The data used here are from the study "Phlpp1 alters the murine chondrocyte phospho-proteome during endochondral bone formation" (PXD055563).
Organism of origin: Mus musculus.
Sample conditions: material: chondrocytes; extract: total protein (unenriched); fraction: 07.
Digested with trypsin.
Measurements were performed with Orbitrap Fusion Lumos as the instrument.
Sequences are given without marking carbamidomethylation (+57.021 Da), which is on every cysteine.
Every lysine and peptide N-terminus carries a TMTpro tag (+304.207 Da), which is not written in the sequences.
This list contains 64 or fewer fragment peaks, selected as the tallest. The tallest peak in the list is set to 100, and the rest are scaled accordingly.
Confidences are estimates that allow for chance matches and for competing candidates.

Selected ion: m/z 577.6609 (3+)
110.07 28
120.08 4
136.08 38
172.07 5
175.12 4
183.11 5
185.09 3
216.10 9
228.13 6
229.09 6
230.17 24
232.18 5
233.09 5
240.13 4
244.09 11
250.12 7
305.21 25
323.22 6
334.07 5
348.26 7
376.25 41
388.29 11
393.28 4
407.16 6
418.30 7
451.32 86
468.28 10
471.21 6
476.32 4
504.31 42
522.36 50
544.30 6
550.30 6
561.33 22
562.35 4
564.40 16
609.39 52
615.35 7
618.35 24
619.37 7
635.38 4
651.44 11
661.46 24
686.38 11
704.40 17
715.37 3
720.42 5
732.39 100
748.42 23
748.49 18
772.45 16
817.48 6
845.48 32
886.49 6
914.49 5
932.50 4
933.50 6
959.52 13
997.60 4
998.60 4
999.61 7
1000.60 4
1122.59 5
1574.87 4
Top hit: AQGGNLNYSAK
ID confidence: 99%
Modifications: only the fixed ones; Precursor error: +0.0 ppm; Bond coverage: 10 of 10; From protein: Lysosomal dipeptide transporter MFSD1 (Mfsd1, Q9DC37); Location: 443-453
Peak labels:
136.08,immonium Y
172.07,int. GN
228.13,int. NL
229.09,int. GGN
305.21,whole tag
348.26,a1
376.25,b1
451.32,y1
476.32,a2
504.31,b2
522.36,y2
544.30,b3-NH3
561.33,b3
609.39,y3
618.35,b4
704.40,a5
715.37,b5-NH3
732.39,b5
772.45,y4
817.48,a6
845.48,b6
886.49,y5
959.52,b7
1122.59,b8
Looks chimeric with: LGSGEPSHPIK (3+), giving b3 562.35, y2 564.40, b4 619.37, y3 661.46, b5 748.42, b7 932.50